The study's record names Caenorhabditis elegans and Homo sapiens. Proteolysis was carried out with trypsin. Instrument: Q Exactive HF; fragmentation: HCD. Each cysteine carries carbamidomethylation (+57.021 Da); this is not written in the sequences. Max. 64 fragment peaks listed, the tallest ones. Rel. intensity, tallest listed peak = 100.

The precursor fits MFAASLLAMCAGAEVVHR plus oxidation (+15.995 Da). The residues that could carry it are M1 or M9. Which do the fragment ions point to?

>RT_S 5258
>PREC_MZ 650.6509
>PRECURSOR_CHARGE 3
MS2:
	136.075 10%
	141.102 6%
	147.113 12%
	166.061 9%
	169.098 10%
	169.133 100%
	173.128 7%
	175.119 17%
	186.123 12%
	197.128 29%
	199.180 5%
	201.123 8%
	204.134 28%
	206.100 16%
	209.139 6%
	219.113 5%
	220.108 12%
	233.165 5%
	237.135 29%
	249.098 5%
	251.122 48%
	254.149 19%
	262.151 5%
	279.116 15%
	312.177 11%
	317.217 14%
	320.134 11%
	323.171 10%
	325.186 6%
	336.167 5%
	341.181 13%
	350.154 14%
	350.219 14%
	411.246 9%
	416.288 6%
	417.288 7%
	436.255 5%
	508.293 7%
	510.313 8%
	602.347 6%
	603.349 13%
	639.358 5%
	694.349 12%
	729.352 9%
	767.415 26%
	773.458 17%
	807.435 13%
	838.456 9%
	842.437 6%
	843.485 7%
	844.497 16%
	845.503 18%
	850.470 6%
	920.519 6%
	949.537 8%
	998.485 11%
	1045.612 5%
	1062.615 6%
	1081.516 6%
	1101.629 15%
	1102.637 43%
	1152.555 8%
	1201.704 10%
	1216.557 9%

The site is M9: MFAASLLAM(ox)CAGAEVVHR. The observation of b2 at 279.116, b3 at 350.154 and y11 at 1216.557 is consistent with M9 and inconsistent with M1.

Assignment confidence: 0.99
Fragment matches: 251.122 a2 | 767.415 y7 | 175.119 y1 | 279.116 b2 | 350.154 b3 | 312.177 y2 | 998.485 y9 | 838.456 y8 | 1216.557 y11 | 411.246 y3 | 1152.555 y11-CH4SO | 510.313 y4 | 1081.516 y10-CH4SO | 639.358 y5
Probably mixed in: VHLVGIDIFTGK (2+, m/z 649.88): 147.113 y1 | 204.134 y2 | 237.135 b2 | 350.219 b3 | 850.470 y8 | 949.537 y9 | 1062.615 y10